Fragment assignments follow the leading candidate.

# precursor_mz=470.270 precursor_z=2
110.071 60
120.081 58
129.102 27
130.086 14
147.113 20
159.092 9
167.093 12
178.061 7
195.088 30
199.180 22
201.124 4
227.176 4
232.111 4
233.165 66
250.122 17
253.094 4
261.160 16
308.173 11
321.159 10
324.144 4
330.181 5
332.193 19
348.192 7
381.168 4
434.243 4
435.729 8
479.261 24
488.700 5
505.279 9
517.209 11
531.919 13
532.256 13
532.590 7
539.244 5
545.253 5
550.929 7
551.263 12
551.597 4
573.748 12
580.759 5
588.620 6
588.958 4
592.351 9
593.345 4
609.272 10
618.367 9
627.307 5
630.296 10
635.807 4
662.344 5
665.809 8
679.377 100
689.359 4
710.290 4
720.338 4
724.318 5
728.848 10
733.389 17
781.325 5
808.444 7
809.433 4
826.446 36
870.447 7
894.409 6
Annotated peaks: y1 147.113, y3 332.193, y4 479.261, y5 592.351, y6 679.377, y7 826.446, b2 261.160, b3 348.192, y1-H2O 129.102, y1-NH3 130.086, y6-NH3 662.344, b3-H2O 330.181, a2 233.165, internal SL 201.124, F immonium 120.081
Likeliest peptide: LFSLFGQK (prob. 0.99)
Mods: none | Molecular formula: C46H70N10O11 | Theoretical neutral mass: 938.5226 Da | Matched intensity: 48% | Bonds covered: 6 of 7 | From protein: Aminoacyl tRNA synthase complex-interacting multifunctional protein 2 (Aimp2, Q8R010) | Termini: one end was not made by the enzyme

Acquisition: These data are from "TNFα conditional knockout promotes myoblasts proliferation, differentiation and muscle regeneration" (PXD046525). The sample derives from Mus musculus. Sample details: material: primary myoblasts; genotype: floxed control (Tnf flox); time: 2 days differentiation; extract: cytoplasmic protein fraction. For digestion, trypsin was used. Acquisition: HCD on Orbitrap Exploris 480.